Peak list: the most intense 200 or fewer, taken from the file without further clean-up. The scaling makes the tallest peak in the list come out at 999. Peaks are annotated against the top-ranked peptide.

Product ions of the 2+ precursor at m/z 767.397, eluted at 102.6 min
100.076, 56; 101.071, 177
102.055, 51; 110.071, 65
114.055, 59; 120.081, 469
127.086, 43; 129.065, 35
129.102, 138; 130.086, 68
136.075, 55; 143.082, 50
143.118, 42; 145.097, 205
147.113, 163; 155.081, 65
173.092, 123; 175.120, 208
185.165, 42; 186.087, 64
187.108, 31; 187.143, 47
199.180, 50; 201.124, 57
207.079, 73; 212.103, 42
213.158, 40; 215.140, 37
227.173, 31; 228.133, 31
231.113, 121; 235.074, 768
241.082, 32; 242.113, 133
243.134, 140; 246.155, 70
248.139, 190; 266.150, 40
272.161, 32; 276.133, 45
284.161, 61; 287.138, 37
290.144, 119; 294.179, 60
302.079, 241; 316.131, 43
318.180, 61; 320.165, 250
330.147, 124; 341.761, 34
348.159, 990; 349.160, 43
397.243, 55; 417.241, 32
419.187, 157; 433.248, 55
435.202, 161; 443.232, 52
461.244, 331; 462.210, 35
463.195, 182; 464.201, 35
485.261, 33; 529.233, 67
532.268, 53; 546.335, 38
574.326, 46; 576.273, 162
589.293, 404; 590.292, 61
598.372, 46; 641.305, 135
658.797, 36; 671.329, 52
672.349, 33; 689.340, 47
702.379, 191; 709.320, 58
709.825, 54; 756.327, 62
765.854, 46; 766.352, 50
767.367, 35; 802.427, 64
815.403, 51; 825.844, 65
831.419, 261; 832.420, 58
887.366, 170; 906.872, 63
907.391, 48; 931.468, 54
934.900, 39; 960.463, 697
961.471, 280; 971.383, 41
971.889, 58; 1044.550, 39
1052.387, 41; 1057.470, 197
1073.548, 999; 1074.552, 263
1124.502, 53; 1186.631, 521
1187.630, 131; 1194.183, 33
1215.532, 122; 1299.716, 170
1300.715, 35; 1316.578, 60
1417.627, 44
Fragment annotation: [(175.12, "y1"), (290.14, "y2"), (419.19, "y3"), (532.27, "y4"), (589.29, "y5"), (702.38, "y6"), (831.42, "y7"), (960.46, "y8"), (1073.55, "y9"), (1186.63, "y10"), (1299.72, "y11"), (235.07, "b2"), (348.16, "b3"), (461.24, "b4"), (574.33, "b5"), (284.16, "b3-CH4SO"), (330.15, "b3-H2O"), (397.24, "b4-CH4SO"), (443.23, "b4-H2O"), (207.08, "a2"), (320.17, "a3"), (433.25, "a4"), (546.34, "a5"), (199.18, "int LL-CO"), (201.12, "int SL"), (215.14, "int LE-CO"), (227.17, "int LL"), (243.13, "int LE"), (485.26, "int LLEE"), (102.06, "immonium E"), (349.16, "b3 M+1"), (590.29, "y5 M+1"), (832.42, "y7 M+1"), (961.47, "y8 M+1"), (1074.55, "y9 M+1"), (1187.63, "y10 M+1"), (1300.72, "y11 M+1")]
What it could be:
1. M[Oxidation]SLLLEELGIEDR (very strong, 99%)
Modifications: oxidation on M1
Theoretical neutral mass: 1532.7756 Da
Matched intensity: 58%
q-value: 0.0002
Measured neutral mass: 1532.779 Da
Stretches of unproven order: M1-S2

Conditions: Taxonomy: Arabidopsis thaliana. Sample conditions: strain: Columbia-0; genotype: wild type. Enzymatic digestion was performed using trypsin. MS/MS on Q Exactive HF, fragmentation by HCD.